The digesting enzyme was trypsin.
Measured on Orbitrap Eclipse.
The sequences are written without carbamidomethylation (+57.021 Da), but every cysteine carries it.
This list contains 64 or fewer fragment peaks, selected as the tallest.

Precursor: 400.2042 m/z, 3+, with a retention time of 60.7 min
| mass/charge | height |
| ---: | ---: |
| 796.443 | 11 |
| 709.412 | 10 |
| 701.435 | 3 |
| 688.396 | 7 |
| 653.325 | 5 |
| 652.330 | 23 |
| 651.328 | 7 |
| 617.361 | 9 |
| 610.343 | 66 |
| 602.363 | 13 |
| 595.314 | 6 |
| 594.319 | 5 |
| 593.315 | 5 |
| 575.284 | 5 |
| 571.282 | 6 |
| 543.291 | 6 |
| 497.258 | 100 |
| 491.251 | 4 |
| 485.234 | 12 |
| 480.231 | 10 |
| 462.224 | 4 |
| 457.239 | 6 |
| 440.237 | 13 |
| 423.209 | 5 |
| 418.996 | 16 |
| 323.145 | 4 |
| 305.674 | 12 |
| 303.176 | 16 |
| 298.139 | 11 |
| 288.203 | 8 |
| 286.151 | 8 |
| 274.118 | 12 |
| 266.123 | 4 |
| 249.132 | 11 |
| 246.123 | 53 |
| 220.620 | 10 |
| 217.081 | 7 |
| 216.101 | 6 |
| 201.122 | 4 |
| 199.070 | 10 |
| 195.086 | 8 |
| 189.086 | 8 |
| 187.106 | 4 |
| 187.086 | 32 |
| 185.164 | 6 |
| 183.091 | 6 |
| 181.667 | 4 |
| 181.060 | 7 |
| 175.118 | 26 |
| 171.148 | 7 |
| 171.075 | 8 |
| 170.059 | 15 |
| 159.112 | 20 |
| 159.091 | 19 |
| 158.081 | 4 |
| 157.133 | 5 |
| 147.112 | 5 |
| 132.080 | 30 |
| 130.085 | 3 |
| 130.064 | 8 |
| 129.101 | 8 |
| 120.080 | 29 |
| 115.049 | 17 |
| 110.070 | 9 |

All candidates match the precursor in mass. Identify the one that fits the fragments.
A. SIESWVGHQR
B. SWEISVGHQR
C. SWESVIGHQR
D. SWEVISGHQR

The answer is SWESVIGHQR, option C. Matching b and y ions: 7 for A, 8 for B, 11 for C and 8 for D.

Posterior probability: 0.99
Annotation:
  175.12 y1
  303.18 y2
  440.24 y3
  220.62 y3++
  497.26 y4
  249.13 y4++
  610.34 y5
  305.67 y5++
  709.41 y6
  796.44 y7
  274.12 b2
  286.15 y2-NH3
  423.21 y3-NH3
  480.23 y4-NH3
  593.32 y5-NH3
  246.12 a2
  159.11 int. SV-CO
  187.11 int. SV
  189.09 int. ES-CO
  195.09 int. GH
  199.07 int. ES-H2O
  217.08 int. ES
  266.12 int. HQ
  323.15 int. GHQ
  110.07 imm. H
  159.09 imm. W